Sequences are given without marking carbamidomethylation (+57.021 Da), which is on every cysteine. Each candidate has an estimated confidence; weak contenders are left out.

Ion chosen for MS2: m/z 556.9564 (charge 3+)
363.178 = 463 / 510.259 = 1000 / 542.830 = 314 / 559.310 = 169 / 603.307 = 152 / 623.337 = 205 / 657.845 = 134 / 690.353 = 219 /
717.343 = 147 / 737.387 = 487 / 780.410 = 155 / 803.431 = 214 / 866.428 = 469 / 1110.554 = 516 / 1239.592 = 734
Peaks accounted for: 510.259 y4, 559.310 b5, 623.337 y5, 690.353 b6, 737.387 y6, 803.431 b7, 866.428 y7, 1110.554 y9, 1239.592 y10
Proposed peptide: TVTKEMLENLFSEK 0.99
PTMs: none | Molecular formula: C73H121N17O25S | Precursor error: +2.0 ppm | Matched intensity: 75% | Bonds covered: 7 of 13 | Neutral mass: 1667.847 Da

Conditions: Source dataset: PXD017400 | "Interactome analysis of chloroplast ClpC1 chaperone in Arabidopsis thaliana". The sample originates from Arabidopsis thaliana. Experimental condition: material: rosette leaf, StrepTactin affinity eluate. The protease used was trypsin. Data were collected on Q Exactive.